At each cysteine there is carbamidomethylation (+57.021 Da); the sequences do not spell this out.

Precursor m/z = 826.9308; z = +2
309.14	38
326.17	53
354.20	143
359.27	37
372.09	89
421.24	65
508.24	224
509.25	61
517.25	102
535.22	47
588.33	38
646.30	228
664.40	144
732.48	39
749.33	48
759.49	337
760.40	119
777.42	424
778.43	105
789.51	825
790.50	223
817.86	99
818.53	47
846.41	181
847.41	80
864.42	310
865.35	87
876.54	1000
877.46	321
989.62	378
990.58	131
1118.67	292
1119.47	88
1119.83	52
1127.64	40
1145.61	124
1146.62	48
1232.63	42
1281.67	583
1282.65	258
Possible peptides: {"GGGTVYEISPALSVFR": "high, 90%"}
Calculated mass: 1651.8570 Da; Matched intensity: 96%; Bonds covered: 7 of 15; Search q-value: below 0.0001; Protein: CBS domain-containing protein (AB1Y20_004148, A0AB34J731); Observed mass: 1651.847 Da; Order taken from the database: G1-V5, P10-L12, V14-R16
Annotated peaks: y3 at 421.24, y4 at 508.24, y7 at 789.51, y8 at 876.54, y9 at 989.62, y10 at 1118.67, y11 at 1281.67, b5 at 372.09, b6 at 535.22, b7 at 664.40, b8 at 777.42, b9 at 864.42, b12 at 1145.61, b13 at 1232.63, y13-18^2+ at 732.48, b5-18 at 354.20, b6-18 at 517.25, b7-18 at 646.30, b8-18 at 759.49, b9-18 at 846.41, b12-18 at 1127.64, a8 at 749.33, precursor-18^2+ at 817.86, y4 M+1 at 509.25, b8-18 M+1 at 760.40, b8 M+1 at 778.43, y7 M+1 at 790.50, b9-18 M+1 at 847.41, b9 M+1 at 865.35, y8 M+1 at 877.46, y9 M+1 at 990.58, y10 M+1 at 1119.47, b12 M+1 at 1146.62, y11 M+1 at 1282.65

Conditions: Taxon: Prymnesium parvum. Sample details: strain: 12B1; material: lyophilized cell pellet; extract: tryptic peptides (urea/SDS lysate). The sample was digested using trypsin. Spectra were recorded on Orbitrap Fusion using CID fragmentation. Fragment masses are of low resolution, good to about 0.5 m/z.